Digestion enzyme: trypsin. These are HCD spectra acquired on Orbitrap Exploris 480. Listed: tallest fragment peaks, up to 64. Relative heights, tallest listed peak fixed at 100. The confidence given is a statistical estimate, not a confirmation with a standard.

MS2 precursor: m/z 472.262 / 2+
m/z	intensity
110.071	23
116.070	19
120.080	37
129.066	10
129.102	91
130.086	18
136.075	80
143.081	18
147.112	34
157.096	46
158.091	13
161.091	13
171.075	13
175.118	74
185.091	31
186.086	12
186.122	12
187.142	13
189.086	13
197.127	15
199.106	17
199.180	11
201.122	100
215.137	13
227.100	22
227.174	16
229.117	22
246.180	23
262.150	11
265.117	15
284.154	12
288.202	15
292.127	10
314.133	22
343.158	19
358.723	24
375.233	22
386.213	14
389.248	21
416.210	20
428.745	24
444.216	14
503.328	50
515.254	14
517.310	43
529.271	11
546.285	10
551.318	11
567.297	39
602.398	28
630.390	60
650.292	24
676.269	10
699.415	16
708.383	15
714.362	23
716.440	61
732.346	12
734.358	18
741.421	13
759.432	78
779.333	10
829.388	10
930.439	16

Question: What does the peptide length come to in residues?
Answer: The peptide is 8 residues long.

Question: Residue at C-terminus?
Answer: R, that is, arginine.

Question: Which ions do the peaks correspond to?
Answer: [(175.118, "y1"), (288.202, "y2"), (389.248, "y3"), (517.310, "y4"), (630.390, "y5"), (759.432, "y6"), (428.745, "y7(2+)"), (185.091, "b2"), (314.133, "b3"), (158.091, "y1-NH3"), (741.421, "y6-H2O"), (157.096, "a2")]

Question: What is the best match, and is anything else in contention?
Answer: SPEIQTIR, almost certain

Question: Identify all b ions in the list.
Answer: b2 and b3.

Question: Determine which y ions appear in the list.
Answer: y1, y2, y3, y4, y5, y6 and y7.